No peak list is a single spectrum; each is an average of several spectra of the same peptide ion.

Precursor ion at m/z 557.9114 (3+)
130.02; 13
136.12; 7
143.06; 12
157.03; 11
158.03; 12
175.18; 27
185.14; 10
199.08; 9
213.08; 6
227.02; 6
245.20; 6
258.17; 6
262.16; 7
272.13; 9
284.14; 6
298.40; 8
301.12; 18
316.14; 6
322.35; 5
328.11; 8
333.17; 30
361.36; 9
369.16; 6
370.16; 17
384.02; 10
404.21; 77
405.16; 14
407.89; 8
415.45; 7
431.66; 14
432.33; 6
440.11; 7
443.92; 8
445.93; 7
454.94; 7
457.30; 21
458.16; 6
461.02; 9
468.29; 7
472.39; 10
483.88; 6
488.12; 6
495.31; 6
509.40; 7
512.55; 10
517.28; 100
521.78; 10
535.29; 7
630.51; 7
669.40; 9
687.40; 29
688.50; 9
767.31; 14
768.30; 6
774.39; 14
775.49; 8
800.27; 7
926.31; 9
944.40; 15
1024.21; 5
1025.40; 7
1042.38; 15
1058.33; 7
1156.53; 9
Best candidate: YHS(ph)SPDMSGIIAASR - weak; YHSS(ph)PDMSGIIAASR - weak
Interpreted peaks (first sequence):
  157.03 y_1-18
  158.03 y_1-17
  175.18 y_1
  245.20 y_2-17
  262.16 y_2
  301.12 b_2
  316.14 y_3-17
  333.17 y_3
  370.16 b_3-98
  384.02 b_6(2+)
  404.21 y_4
  405.16 y_4 13C
  440.11 a_3
  517.28 y_5
  521.78 b_9(2+)
  630.51 y_6
  669.40 y_7-18
  687.40 y_7
  688.50 y_7 13C
  767.31 b_6
  768.30 b_6 13C
  774.39 y_8
  775.49 y_8 13C
  800.27 b_7-98
  944.40 b_9-98
  1024.21 b_9-18
  1042.38 b_9

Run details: The sample derives from Zea mays. Which fragmentation method? HCD. The fragment scans are low resolution (about ±0.5 m/z).